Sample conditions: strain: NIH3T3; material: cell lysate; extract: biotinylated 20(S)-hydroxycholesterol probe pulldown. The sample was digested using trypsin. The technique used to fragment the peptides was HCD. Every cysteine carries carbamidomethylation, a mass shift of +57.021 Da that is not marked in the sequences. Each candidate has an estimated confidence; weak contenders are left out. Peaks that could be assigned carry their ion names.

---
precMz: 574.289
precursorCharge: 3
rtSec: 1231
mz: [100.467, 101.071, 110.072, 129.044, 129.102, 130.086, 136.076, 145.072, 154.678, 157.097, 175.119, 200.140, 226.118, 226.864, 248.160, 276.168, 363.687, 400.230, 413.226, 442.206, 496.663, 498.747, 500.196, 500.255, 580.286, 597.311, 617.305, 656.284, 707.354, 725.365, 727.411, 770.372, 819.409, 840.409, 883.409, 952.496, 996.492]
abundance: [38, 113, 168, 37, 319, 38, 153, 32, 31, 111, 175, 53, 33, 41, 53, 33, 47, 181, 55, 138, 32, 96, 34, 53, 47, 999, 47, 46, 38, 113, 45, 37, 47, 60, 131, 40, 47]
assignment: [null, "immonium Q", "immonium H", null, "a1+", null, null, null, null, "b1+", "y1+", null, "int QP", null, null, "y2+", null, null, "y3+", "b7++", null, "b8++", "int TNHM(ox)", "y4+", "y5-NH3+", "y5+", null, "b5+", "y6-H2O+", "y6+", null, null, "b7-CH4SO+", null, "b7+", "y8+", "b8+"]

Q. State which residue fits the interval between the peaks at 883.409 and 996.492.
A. The step is 113.083; leucine or isoleucine (L/I) has residue mass 113.084 and matches it.

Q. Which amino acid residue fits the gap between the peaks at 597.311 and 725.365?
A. A difference of 128.054 is observed; it matches glutamine (Q), residue mass 128.059.

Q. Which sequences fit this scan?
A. (carb)-LTNHM(ox)INLQPSHTR
Match probability: 85%
Not ruled out: anything else [15%]